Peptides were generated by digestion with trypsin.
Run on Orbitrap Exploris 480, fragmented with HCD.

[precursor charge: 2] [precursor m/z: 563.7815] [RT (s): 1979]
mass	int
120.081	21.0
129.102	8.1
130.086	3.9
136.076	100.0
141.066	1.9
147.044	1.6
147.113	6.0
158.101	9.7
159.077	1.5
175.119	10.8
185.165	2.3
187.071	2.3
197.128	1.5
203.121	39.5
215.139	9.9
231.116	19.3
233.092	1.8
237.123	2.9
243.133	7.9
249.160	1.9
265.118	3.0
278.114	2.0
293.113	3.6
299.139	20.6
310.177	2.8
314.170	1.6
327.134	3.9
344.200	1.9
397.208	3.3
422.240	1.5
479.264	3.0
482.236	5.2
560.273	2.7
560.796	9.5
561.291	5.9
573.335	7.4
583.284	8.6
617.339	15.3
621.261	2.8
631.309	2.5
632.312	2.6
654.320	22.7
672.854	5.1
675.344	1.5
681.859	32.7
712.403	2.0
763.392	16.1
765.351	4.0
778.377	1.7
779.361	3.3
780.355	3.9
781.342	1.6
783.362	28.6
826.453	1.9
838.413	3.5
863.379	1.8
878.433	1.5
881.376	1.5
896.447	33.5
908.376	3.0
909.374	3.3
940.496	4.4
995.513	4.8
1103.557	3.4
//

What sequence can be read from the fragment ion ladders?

Converting the precursor at m/z 563.7815 (2+) to neutral mass gives 1125.548 Da.

y fragments, read from the C-terminus, starting with one water and one proton (19.018):
y1 175.119: +156.101 = R
y? 482.236: +307.117 = perhaps C(+57.02) + F (order unknown)
y? 583.284: +101.048 = T
y? 654.320: +71.036 = A
y? 783.362: +129.042 = E
y? 896.447: +113.085 = L/I
y? 995.513: +99.066 = V
The whole peptide (MH+) lies 131.04 above the last y ion, matching M

We read the b series from the N-terminus, starting from a proton (1.007):
b2 231.116: +230.109 = perhaps E + T, or M + V (order unknown)
b3 344.200: +113.084 = L/I

The steps fix MVLEAT<307.117>R, where a mass stands for residues that they leave open. Any L could be I.

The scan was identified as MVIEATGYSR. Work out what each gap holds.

307.117 Da is GYS, whose residues add up to 307.117.
Its calculated mass is 1125.549 Da, and the precursor gives 1125.548.

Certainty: confident, 99%
Identified fragments: 136.076 Imm-Y, 141.066 internal TG-H2O, 159.077 internal TG, 175.119 y1, 203.121 a2, 215.139 internal IE-CO, 231.116 b2, 243.133 internal IE, 314.170 internal IEA, 344.200 b3, 482.236 y4, 583.284 y5, 654.320 y6, 765.351 y7-H2O, 783.362 y7, 878.433 y8-H2O, 896.447 y8, 995.513 y9